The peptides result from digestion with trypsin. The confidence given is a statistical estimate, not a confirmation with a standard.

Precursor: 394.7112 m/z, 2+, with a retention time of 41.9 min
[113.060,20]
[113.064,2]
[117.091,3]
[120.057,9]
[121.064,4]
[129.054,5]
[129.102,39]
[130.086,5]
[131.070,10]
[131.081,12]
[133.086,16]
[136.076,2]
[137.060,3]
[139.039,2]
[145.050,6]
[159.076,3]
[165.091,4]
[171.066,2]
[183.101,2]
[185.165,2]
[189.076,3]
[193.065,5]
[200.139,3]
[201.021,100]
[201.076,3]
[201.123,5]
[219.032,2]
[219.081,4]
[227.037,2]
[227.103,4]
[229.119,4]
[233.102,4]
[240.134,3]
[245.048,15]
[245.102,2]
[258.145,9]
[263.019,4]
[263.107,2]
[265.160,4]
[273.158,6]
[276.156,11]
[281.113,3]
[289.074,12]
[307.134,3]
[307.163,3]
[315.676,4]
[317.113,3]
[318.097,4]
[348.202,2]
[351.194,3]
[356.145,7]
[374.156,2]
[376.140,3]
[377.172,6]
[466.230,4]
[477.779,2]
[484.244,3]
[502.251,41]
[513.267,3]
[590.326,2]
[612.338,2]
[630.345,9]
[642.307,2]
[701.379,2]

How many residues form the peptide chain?
Residue count: 7.

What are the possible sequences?
  SAKPEEK (98%)

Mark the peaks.
* 276.156 = y2+
* 502.251 = y4+
* 630.345 = y5+
* 315.676 = y5++
* 701.379 = y6+
* 351.194 = y6++
* 159.076 = b2+
* 513.267 = b5+
* 642.307 = b6+
* 129.102 = y1-H2O+
* 130.086 = y1-NH3+
* 258.145 = y2-H2O+
* 484.244 = y4-H2O+
* 612.338 = y5-H2O+
* 307.163 = y5-NH3++
* 131.081 = a2+
* 356.145 = internal-PEE

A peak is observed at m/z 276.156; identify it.
That peak, m/z 276.156, is y2+: the last 2 residues (EK), charge 1+.

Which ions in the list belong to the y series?
y2, y4, y5 and y6.